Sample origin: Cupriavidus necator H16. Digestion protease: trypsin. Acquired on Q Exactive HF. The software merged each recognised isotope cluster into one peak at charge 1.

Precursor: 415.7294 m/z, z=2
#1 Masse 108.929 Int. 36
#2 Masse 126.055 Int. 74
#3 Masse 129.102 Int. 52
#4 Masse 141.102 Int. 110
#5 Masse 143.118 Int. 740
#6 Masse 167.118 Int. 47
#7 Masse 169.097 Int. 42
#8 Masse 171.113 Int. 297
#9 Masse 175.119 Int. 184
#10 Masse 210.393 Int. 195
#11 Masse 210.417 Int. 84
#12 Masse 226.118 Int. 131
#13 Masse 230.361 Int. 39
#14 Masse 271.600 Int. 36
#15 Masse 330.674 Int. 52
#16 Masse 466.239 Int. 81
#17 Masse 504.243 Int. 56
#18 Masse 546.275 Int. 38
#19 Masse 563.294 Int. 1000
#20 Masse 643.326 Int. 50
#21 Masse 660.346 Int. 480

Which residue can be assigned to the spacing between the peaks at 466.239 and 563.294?
Gap of 97.055 observed, consistent with residue mass 97.053 for proline (P).

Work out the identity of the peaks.
175.12 is y1+ +R; 466.24 is y3+ +QY; 563.29 is y4+ +P; 660.35 is y5+ +P; 330.67 is y5++; 171.11 is b2+ +VA; 143.12 is a2+; 141.10 is int AP-CO; 169.10 is int AP; 226.12 is int PQ

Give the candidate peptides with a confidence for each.
1) VAPPQYR | probable

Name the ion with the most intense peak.
m/z 563.294 corresponds to y4+, i.e. the last 4 residues (PQYR), charge 1+.

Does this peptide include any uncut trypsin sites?
Missed sites: 0.